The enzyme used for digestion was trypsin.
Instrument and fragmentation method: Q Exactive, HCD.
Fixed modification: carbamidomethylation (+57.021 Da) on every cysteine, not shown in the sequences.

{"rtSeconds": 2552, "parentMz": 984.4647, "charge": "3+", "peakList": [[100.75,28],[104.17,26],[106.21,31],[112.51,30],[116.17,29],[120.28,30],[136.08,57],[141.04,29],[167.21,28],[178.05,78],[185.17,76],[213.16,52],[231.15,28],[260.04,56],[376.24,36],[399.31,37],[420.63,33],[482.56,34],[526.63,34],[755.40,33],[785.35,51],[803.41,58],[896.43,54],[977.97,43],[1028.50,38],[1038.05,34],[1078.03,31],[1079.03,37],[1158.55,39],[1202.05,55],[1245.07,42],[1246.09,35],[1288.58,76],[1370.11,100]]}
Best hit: LVYSSSCTVYGEPERLPIDEGHETGR
Certainty: 90%
Chemical formula: C126H195N35O45S; Theoretical neutral mass: 2950.3767 Da; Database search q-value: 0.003
Interpreted peaks: 1370.11 (y24^2), 185.17 (a2), 1288.58 (y23^2), 803.41 (y14^2), 136.08 (imm. Y), 896.43 (y16^2), 213.16 (b2), 785.35 (y7), 977.97 (y17^2), 1245.07 (y22^2), 1078.03 (y19^2)